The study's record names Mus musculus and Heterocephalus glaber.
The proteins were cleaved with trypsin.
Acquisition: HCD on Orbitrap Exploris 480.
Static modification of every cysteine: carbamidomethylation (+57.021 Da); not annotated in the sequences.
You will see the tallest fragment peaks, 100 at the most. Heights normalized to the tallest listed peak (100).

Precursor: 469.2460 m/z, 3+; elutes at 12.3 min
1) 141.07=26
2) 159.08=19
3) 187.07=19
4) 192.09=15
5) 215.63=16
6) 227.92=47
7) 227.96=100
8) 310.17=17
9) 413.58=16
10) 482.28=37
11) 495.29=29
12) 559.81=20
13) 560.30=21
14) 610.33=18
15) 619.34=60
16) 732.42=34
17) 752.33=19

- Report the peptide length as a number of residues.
  It contains 12 residues.

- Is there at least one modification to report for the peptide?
  Nope.

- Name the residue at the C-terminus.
  It is arginine (R).

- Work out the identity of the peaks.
  y4: 482.28
y5: 619.34
y5²⁺: 310.17
y6: 732.42
y8²⁺: 495.29
y9²⁺: 559.81
y10²⁺: 610.33
b2: 187.07
a2: 159.08
y9²⁺ 13C: 560.30

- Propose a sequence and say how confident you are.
  ADTEEKIHAHVR
Confidence: almost certain

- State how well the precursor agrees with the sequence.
  Expected m/z 469.2443; deviation +3.7 ppm.

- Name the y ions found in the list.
  y4, y5, y6, y8, y9 and y10.